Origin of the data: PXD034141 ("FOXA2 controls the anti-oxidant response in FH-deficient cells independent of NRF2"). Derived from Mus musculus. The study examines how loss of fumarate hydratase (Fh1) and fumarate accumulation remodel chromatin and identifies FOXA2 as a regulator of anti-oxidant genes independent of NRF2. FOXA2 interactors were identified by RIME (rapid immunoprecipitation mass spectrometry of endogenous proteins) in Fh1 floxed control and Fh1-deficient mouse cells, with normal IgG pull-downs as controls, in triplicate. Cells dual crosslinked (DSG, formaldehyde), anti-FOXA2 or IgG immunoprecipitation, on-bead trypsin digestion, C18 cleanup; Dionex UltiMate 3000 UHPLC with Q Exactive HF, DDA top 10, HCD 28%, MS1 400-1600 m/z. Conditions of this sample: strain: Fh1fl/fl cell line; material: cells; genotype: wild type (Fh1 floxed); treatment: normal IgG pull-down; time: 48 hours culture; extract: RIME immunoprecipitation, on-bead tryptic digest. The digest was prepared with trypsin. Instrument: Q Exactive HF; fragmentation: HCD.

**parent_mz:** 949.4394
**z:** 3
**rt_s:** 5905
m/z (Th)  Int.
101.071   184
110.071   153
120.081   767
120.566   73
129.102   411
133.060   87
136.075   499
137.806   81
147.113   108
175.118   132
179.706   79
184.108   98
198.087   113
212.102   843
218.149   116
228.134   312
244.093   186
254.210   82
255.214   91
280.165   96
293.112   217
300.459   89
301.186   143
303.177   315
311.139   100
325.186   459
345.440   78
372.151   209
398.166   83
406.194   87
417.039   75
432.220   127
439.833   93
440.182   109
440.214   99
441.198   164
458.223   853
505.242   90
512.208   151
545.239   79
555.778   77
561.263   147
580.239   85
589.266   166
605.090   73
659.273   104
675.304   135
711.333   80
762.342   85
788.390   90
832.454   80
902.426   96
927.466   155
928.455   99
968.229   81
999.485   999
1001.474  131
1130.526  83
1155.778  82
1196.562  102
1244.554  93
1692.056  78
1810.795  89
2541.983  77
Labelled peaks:
175.118	y1
303.177	y2
432.220	y3
561.263	y4
675.304	y5
788.390	y6
902.426	y7
999.485	y8
505.242	b4
762.342	b6
1196.562	y10-CH4SO
325.186	int PNL
406.194	int YEI
440.182	int FYE
101.071	Imm-Q
120.081	Imm-F
136.075	Imm-Y
Proposed sequence: FNKDQ(+0.98)QSAFYEILNM(+15.99)PNLNEEQR selected as M+1, probability 55%; else FNKDQQ(+0.98)SAFYEILN(+0.98)M(+15.99)PNLNEEQR, probability 10%; else FNKDQ(+0.98)QSAFYEILN(+0.98)M(+15.99)PNLNEEQR, probability 10%; else FNKDQQSAFYEILN(+0.98)M(+15.99)PNLNEEQR selected as M+1, probability 5%
Protein match: Immunoglobulin G-binding protein A (spa, P38507)
Organism: Staphylococcus aureus
Measured neutral mass: 2845.296 Da (M+1 peak)